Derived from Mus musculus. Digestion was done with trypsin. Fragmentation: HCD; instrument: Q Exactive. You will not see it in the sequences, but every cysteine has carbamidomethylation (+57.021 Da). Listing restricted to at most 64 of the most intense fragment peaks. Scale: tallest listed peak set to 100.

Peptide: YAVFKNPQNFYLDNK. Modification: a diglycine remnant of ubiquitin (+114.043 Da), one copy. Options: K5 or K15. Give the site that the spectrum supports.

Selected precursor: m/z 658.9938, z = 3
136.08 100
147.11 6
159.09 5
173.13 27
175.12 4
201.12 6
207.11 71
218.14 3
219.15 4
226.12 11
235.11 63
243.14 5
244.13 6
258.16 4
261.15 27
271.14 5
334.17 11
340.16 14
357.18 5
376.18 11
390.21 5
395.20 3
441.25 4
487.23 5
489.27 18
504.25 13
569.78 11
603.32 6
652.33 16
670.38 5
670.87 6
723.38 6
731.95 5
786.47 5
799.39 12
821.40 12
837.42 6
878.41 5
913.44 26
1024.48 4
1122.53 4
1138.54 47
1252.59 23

y4 at 489.27, y5 at 652.33 and y9 at 1138.54 can be explained by K5 but not by K15. The site turns out to be K5: YAVFK(gg)NPQNFYLDNK.

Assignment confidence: 0.99
Fragment assignments: 136.08 (imm. Y); 147.11 (y1); 207.11 (a2); 226.12 (internal PQ); 235.11 (b2); 243.14 (y2-H2O); 244.13 (y2-NH3); 261.15 (y2); 334.17 (b3); 340.16 (internal NPQ); 357.18 (internal K(gg)N); 376.18 (y3); 390.21 (internal FK(gg)); 487.23 (internal PQNF); 489.27 (y4); 504.25 (internal FK(gg)N); 569.78 (y9 2+); 603.32 (internal VFK(gg)N); 652.33 (y5); 723.38 (b5); 799.39 (y6); 821.40 (y12 2+); 837.42 (b6); 913.44 (y7); 1024.48 (y8-NH3); 1138.54 (y9); 1252.59 (y10)